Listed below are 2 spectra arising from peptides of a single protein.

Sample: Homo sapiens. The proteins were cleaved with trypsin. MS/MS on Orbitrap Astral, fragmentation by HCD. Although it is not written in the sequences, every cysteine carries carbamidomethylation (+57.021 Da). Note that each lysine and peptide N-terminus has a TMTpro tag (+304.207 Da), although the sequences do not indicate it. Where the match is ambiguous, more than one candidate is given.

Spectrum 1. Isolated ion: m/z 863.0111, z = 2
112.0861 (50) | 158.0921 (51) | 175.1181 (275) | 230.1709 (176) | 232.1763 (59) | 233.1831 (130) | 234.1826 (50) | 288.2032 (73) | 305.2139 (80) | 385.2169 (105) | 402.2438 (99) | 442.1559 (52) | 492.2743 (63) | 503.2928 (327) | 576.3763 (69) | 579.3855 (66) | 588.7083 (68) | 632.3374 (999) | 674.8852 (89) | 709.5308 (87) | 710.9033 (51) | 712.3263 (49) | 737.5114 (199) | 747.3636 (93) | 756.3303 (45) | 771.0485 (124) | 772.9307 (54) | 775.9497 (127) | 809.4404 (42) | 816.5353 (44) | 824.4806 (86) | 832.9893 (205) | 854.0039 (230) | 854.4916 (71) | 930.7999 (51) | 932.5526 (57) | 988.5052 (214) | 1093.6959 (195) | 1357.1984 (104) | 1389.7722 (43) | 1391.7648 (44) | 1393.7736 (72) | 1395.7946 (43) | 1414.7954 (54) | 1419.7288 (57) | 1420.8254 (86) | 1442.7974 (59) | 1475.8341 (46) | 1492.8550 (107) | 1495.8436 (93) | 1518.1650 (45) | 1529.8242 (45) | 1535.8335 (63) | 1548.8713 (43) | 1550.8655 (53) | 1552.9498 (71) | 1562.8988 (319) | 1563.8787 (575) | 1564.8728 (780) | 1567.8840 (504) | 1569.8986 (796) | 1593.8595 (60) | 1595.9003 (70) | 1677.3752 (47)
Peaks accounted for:
imm(R-17)	112.0861
y1-17	158.0921
y1	175.1181
y2	288.2032
tag ion	305.2139
y3-17	385.2169
y3	402.2438
y4	503.2928
y5	632.3374
a1	709.5308
b7-17^2	710.9033
b1	737.5114
y6	747.3636
b8^2	775.9497
prec-18^2	854.0039
prec-17^2	854.4916
y8	988.5052
b4	1093.6959
What it could be:
1) KLQDETNLR: 99%

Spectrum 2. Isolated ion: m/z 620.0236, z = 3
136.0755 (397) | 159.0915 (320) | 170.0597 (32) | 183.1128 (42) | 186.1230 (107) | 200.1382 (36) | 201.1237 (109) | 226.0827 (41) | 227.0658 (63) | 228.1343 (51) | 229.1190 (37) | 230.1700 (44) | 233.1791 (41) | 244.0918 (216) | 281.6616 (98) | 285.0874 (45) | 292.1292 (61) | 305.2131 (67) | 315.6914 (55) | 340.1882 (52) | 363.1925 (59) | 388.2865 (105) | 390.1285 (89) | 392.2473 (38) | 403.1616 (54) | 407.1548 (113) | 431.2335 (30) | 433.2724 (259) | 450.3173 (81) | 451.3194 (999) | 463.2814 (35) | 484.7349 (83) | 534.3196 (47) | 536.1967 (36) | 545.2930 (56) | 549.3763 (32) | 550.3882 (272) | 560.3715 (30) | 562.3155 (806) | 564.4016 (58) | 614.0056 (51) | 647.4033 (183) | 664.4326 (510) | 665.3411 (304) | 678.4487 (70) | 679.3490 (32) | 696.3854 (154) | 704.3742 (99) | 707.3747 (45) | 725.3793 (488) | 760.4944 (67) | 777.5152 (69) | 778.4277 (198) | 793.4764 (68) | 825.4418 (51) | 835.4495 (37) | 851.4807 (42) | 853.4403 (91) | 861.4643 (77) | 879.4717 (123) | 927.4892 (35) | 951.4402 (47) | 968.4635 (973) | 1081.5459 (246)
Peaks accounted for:
imm(Y)	136.0755
LN-28 internal	200.1382
DL-28 internal	201.1237
LN internal	228.1343
DL internal	229.1190
QD internal	244.0918
YQ internal	292.1292
tag ion	305.2131
YQD internal	407.1548
b1	433.2724
y1	451.3194
a2	534.3196
EYQD internal	536.1967
b2-17	545.2930
y2	550.3882
b2	562.3155
y3-17	647.4033
y3	664.4326
b3-18	707.3747
b3	725.3793
y4-17	760.4944
y4	777.5152
a4	825.4418
b4	853.4403
b5-17	951.4402
b5	968.4635
b6	1081.5459
What it could be:
1) QEYQDLLNVK: 99%

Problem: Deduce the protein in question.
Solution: Glial fibrillary acidic protein (GFAP, P14136).

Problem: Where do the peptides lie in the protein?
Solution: KLQDETNLR (154-162), QEYQDLLNVK (347-356).

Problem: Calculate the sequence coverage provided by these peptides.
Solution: 4%, that is 19 of 432 residues.